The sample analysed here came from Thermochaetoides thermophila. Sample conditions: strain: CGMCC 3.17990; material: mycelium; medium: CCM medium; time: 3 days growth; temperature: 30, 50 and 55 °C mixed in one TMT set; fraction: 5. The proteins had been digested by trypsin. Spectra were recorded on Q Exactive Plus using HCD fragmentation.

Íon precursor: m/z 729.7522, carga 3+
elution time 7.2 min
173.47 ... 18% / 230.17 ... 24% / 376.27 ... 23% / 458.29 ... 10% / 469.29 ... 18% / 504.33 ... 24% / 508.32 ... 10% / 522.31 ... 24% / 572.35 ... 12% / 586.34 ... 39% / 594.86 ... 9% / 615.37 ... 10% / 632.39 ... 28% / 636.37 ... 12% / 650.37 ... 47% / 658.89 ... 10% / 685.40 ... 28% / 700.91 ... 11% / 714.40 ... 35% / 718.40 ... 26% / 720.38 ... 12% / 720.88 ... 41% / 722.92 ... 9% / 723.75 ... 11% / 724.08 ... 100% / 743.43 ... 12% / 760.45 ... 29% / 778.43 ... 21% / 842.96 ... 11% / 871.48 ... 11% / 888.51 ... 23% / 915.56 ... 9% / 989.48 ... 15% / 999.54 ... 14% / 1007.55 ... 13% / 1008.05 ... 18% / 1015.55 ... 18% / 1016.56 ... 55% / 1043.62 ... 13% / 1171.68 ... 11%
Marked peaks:
  376.27 y1
  504.33 y2
  632.39 y3
  760.45 y4
  888.51 y5
  1016.56 y6
  915.56 b4
  458.29 b4^2+
  1043.62 b5
  522.31 b5^2+
  1171.68 b6
  586.34 b6^2+
  650.37 b7^2+
  714.40 b8^2+
  778.43 b9^2+
  615.37 y3-NH3
  743.43 y4-NH3
  871.48 y5-NH3
  999.54 y6-NH3
  723.75 parent-H2O^3+
  724.08 parent-NH3^3+
  230.17 intact tag
Sequences that fit:
1. [+229.1629]-K[+229.1629]AEQQQQQQQQK[+229.1629] | firm, 99%
Formula: C84[13C]12H162N25[15N]3O29
Theoretical neutral mass: 2186.2376 Da
Error: -1.3 ppm
Matched intensity: 66%
Backbone bonds with an ion: 8 of 11
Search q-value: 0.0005
Source protein: Heat shock protein 70-like protein (CTHT_0015230, G0S1X9)
Location: 1014-1025
Protein's organism: Chaetomium thermophilum
Precursor neutral mass: 2186.235 Da
Order not fixed by the main ion series: K1-Q4